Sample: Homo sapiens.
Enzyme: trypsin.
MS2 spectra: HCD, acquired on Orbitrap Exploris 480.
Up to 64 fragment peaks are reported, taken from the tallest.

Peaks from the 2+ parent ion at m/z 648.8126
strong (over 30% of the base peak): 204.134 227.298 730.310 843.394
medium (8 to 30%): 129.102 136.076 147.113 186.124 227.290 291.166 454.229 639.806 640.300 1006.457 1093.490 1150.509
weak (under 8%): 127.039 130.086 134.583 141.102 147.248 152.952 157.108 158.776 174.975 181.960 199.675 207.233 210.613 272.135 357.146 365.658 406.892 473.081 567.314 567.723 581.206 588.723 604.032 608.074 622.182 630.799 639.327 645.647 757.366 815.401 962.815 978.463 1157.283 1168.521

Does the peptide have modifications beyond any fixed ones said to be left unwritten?
None.

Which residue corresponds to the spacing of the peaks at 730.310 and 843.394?
A residue mass of 113.084, that of leucine or isoleucine (L/I), matches the observed gap of 113.084.

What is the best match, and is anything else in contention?
RDNTNEIYSGK
Match confidence: confident, 99%
Alternatives: -

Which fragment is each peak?
843.394 [b7], 730.310 [b6], 204.134 [y2], 291.166 [y3], 1006.457 [b8], 640.300 [precursor-17(2+)], 454.229 [y4], 136.076 [immonium Y], 1093.490 [b9], 129.102 [y1-18], 1150.509 [b10], 639.806 [precursor-18(2+)], 186.124 [y2-18], 147.113 [y1], 978.463 [a8], 815.401 [a7], 130.086 [y1-17], 365.658 [b6(2+)], 357.146 [b6-17(2+)], 272.135 [b2], 567.314 [y5]